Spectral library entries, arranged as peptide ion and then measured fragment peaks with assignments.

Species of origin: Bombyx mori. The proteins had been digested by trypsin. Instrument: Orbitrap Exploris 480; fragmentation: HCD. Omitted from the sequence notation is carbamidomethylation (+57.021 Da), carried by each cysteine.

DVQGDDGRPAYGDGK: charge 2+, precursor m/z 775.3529
169.10=4 [int(PA)]
171.15=2
173.13=3
175.12=5
183.11=2
186.09=5 [int(QG)]
186.12=7 [y2-H2O]
187.11=100 [a2]
201.12=4
204.14=58 [y2]
210.03=3
215.10=25 [b2]
228.14=3 [int(VQ)]
230.11=3
232.13=7
256.13=2
270.15=3
301.12=5 [int(QGD)]
313.15=3
319.16=7 [y3]
343.16=8 [b3]
363.20=2
376.19=15 [y4]
398.13=2
399.12=3
400.18=3 [b4]
416.14=5 [int(QGDD)]
460.74=5 [y9++]
501.21=2
504.21=2 [int(PAYGD)]
515.21=2 [b5]
518.25=4 [y10++]
539.25=11 [y5]
604.28=6 [y12++]
612.24=4
633.30=3
650.29=3
650.79=5
659.30=12 [y13-H2O++]
659.79=25 [y13-NH3++]
668.30=18 [y13++]
689.32=4 [y7-H2O]
700.82=3
707.34=16 [y7]
717.34=7
717.84=8 [y14++]
718.34=10 [y14++ isotope]
722.83=2
757.33=6
758.33=6
766.35=4
766.84=8 [precursor-NH3++]
780.33=2
792.37=3
815.36=2
826.34=2 [b8-NH3]
832.36=4
843.37=10 [b8]
863.44=2 [y8]
864.41=2
903.45=2
907.39=2
920.46=25 [y9]
945.32=5
983.46=3 [a10]
1004.41=9
1011.46=5 [b10]
1015.46=2
1017.46=3
1027.45=3
1035.49=16 [y10]
1060.35=5
1061.39=5
1079.44=4
1115.45=8
1132.47=7
1146.53=5
1147.52=3
1150.52=9 [y11]
1161.40=5
1162.42=4
1163.40=3
1172.47=2
1174.52=6 [b11]
1175.50=4
1189.52=9 [y12-H2O]
1207.54=56 [y12]
1231.54=6 [b12]
1262.44=3
1300.55=2
1301.55=3
1317.60=4 [y13-H2O]
1318.58=15 [y13-NH3]
1329.54=3 [b13-NH3]
1335.60=14 [y13]
1346.57=24 [b13]
1349.48=3
1403.59=4 [b14]
1421.61=4
1436.51=2
Certainty: 0.99